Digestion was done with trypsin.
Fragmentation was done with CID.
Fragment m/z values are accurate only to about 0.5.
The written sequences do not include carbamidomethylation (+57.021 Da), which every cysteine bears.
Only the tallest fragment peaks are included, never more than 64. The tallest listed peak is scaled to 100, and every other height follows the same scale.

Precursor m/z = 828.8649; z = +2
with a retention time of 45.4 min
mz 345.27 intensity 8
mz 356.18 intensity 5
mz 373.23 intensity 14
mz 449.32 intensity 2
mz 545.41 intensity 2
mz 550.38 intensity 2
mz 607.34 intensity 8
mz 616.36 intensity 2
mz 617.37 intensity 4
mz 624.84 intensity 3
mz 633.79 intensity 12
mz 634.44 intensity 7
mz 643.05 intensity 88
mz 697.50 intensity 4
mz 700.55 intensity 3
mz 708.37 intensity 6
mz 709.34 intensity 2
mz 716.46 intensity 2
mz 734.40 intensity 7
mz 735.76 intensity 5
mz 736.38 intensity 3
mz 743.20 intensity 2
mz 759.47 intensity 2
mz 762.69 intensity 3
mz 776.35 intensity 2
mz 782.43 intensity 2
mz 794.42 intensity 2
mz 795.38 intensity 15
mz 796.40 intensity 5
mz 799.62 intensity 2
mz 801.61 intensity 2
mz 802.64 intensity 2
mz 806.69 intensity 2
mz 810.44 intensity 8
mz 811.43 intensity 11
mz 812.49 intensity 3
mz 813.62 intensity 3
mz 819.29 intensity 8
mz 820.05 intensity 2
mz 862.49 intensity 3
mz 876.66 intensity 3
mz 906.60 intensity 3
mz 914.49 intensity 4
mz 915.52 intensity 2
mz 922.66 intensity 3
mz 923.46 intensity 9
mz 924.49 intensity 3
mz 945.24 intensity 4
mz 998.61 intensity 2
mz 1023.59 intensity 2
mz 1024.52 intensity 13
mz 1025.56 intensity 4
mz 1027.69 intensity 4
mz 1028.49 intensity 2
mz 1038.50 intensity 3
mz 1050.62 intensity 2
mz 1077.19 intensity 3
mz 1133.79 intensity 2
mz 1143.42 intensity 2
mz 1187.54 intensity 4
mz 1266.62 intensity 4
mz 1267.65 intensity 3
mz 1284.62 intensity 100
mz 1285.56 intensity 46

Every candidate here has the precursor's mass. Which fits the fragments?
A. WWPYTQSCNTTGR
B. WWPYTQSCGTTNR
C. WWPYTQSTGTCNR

Answer: C
Matched fragment ions of the b and y series: 11 for A, 12 for B and 15 for C.

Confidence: 0.99
Identified fragments:
| m/z | ion |
|---|---|
| 345.27 | a2 |
| 373.23 | b2 |
| 550.38 | y4 |
| 607.34 | y5 |
| 633.79 | y11-H2O^2 |
| 643.05 | y11^2 |
| 708.37 | y6 |
| 709.34 | y6+i |
| 734.40 | b5 |
| 795.38 | y7 |
| 796.40 | y7+i |
| 862.49 | b6 |
| 923.46 | y8 |
| 924.49 | y8+i |
| 1024.52 | y9 |
| 1025.56 | y9+i |
| 1050.62 | b8 |
| 1187.54 | y10 |
| 1266.62 | y11-H2O |
| 1284.62 | y11 |
| 1285.56 | y11+i |